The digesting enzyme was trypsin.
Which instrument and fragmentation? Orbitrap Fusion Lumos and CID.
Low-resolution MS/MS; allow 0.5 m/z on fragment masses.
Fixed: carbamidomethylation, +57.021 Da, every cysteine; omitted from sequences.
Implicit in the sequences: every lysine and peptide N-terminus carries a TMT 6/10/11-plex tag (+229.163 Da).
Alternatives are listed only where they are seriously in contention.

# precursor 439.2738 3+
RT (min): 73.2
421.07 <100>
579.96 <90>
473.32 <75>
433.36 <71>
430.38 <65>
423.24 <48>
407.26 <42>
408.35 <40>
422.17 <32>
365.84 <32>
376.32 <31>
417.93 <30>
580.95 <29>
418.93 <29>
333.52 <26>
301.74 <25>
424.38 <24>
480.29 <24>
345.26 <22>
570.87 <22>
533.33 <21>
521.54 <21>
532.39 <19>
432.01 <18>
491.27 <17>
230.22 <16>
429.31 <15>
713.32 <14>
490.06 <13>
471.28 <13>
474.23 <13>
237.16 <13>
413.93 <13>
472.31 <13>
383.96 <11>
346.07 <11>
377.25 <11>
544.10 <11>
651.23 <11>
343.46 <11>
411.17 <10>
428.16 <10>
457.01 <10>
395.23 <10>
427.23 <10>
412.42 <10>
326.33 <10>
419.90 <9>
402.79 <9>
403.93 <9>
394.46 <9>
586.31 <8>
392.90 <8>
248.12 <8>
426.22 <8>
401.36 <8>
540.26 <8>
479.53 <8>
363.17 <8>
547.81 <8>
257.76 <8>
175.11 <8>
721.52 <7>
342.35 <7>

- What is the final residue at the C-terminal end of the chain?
  The residue is lysine (K).

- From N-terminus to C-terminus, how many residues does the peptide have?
  Residues: 7.

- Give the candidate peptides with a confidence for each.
  * RSEQLPK (0.90)

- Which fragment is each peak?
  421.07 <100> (unassigned)
579.96 <90> (unassigned)
473.32 <75> (y2 or b2)
433.36 <71> (parent-H2O 3+)
430.38 <65> (unassigned)
423.24 <48> (unassigned)
407.26 <42> (unassigned)
408.35 <40> (unassigned)
422.17 <32> (unassigned)
365.84 <32> (b4 2+)
376.32 <31> (y1)
417.93 <30> (unassigned)
580.95 <29> (unassigned)
418.93 <29> (unassigned)
333.52 <26> (unassigned)
301.74 <25> (b3 2+)
424.38 <24> (unassigned)
480.29 <24> (unassigned)
345.26 <22> (unassigned)
570.87 <22> (unassigned)
533.33 <21> (unassigned)
521.54 <21> (unassigned)
532.39 <19> (unassigned)
432.01 <18> (unassigned)
491.27 <17> (unassigned)
230.22 <16> (unassigned)
429.31 <15> (unassigned)
713.32 <14> (unassigned)
490.06 <13> (unassigned)
471.28 <13> (unassigned)
474.23 <13> (unassigned)
237.16 <13> (b2 2+ or y2 2+)
413.93 <13> (unassigned)
472.31 <13> (unassigned)
383.96 <11> (unassigned)
346.07 <11> (unassigned)
377.25 <11> (y1 iso1)
544.10 <11> (unassigned)
651.23 <11> (unassigned)
343.46 <11> (unassigned)
411.17 <10> (unassigned)
428.16 <10> (unassigned)
457.01 <10> (unassigned)
395.23 <10> (unassigned)
427.23 <10> (unassigned)
412.42 <10> (unassigned)
326.33 <10> (unassigned)
419.90 <9> (unassigned)
402.79 <9> (unassigned)
403.93 <9> (unassigned)
394.46 <9> (unassigned)
586.31 <8> (y3)
392.90 <8> (unassigned)
248.12 <8> (unassigned)
426.22 <8> (unassigned)
401.36 <8> (unassigned)
540.26 <8> (unassigned)
479.53 <8> (unassigned)
363.17 <8> (unassigned)
547.81 <8> (unassigned)
257.76 <8> (unassigned)
175.11 <8> (unassigned)
721.52 <7> (unassigned)
342.35 <7> (unassigned)